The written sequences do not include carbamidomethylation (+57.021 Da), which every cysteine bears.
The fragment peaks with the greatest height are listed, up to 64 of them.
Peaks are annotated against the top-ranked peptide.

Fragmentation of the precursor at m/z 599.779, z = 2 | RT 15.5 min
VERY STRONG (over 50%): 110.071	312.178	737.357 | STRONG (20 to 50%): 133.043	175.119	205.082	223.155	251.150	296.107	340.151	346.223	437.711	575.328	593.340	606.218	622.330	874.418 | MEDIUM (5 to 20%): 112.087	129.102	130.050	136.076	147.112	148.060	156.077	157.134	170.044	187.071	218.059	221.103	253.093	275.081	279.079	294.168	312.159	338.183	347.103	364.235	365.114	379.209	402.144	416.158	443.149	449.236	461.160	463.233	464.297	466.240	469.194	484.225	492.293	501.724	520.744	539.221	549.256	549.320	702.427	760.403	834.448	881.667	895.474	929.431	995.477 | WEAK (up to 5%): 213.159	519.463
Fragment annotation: y_1 at 148.06; y_2 at 205.08; y_3 at 365.11; y_6 at 606.22; b_2 at 251.15; b_3 at 364.24; b_4 at 492.29; b_5 at 593.34; b_8 at 834.45; y_1-H2O at 130.05; y_2-H2O at 187.07; y_3-H2O at 347.10; b_3-H2O at 346.22; b_5-H2O at 575.33; b_7-NH3 at 760.40; a_2 at 223.16; a_4 at 464.30; internal GCG at 275.08; internal PSGC at 402.14; imm H at 110.07; imm C(cam) at 133.04
Call: HLIQTPSGCGE
Confidence in the match: firm
Theoretical neutral mass: 1197.5448 Da
Explained intensity: 41%
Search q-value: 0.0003
Protein: Complement C3 (C3, Q2UVX4)
Protein's organism: Bos taurus
Precursor neutral mass: 1197.543 Da
Peptide ends: one end was not made by the enzyme
Order taken from the database: H1-L2, P6-G8

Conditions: Proteolysis was carried out with trypsin. Spectra were acquired on Q Exactive.